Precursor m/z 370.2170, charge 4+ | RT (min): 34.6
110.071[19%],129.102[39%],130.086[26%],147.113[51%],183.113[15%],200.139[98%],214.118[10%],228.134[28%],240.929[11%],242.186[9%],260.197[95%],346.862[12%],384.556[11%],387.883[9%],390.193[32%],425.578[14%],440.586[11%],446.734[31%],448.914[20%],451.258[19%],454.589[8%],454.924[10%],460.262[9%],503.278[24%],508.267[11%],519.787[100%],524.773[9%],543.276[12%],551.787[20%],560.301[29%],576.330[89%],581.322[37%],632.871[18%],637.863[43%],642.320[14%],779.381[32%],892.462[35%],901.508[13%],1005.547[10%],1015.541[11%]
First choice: VNLLHERLQDLK
Conf.: secure
PTMs: none
Molecular formula: C65H112N20O19
Monoisotopic mass: 1476.8413 Da
Precursor mass error: -1.6 ppm
Intensity explained: 61%
Protein match: Protein Niban 1 (NIBAN1, Q9BZQ8)
Order taken from the database: E6-L8, Q9-D10
Fragment matches:
- Imm-H, 110.07
- y1-H2O, 129.10
- y1-NH3, 130.09
- y1, 147.11
- NL-CO internal, 200.14
- b2, 214.12
- NL internal, 228.13
- y2-H2O, 242.19
- y2, 260.20
- y8+++, 346.86
- y9+++, 384.56
- y7++, 451.26
- y11+++, 460.26
- y4, 503.28
- y8++, 519.79
- y9++, 576.33
- y10++, 632.87
- y7, 901.51

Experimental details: Source species: Homo sapiens. The digestion used trypsin. Note that fragmentation was by HCD.